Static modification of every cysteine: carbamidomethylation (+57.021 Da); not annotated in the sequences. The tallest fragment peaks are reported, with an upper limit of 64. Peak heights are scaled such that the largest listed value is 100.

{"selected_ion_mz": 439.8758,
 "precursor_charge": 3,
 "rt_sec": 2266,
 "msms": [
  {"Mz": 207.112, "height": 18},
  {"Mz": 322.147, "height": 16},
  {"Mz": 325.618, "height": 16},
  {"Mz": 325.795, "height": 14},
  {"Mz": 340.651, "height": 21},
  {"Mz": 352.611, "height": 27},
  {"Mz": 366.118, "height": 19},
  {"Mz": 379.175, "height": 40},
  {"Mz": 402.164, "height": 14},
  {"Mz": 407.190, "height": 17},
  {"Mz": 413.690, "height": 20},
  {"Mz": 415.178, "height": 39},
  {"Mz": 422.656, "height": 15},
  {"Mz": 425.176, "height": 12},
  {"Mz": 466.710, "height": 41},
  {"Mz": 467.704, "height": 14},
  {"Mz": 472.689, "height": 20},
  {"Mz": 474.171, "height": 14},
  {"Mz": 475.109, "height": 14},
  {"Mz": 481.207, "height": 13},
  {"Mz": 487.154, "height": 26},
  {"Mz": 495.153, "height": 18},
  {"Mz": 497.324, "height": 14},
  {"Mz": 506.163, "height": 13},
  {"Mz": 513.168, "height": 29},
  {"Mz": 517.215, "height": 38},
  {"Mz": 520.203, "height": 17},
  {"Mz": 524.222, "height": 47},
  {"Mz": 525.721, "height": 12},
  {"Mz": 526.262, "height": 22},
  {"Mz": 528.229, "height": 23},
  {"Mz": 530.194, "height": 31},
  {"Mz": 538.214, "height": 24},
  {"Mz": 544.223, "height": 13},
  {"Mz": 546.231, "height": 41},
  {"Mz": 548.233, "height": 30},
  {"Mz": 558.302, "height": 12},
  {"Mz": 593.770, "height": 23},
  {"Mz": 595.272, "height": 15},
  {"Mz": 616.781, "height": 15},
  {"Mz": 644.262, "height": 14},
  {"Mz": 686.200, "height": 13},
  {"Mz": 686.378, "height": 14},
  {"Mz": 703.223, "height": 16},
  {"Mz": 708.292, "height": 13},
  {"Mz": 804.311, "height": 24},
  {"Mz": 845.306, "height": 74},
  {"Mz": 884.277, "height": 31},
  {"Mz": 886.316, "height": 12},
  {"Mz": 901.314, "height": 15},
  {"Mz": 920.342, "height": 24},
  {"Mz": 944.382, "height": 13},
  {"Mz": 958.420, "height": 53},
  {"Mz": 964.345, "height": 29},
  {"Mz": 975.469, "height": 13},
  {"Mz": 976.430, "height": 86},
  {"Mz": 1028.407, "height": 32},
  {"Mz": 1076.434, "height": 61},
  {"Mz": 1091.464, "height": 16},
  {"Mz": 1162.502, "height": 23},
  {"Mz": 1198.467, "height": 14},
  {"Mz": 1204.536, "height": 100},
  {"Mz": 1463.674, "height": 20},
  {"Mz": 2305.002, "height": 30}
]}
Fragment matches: none
Call: no reliable match
Precursor neutral mass: 1316.606 Da

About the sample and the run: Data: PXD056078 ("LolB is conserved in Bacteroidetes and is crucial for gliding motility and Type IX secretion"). Origin (species): Flavobacterium johnsoniae. Proteins were cut into peptides with trypsin. MS/MS acquired on timsTOF Pro.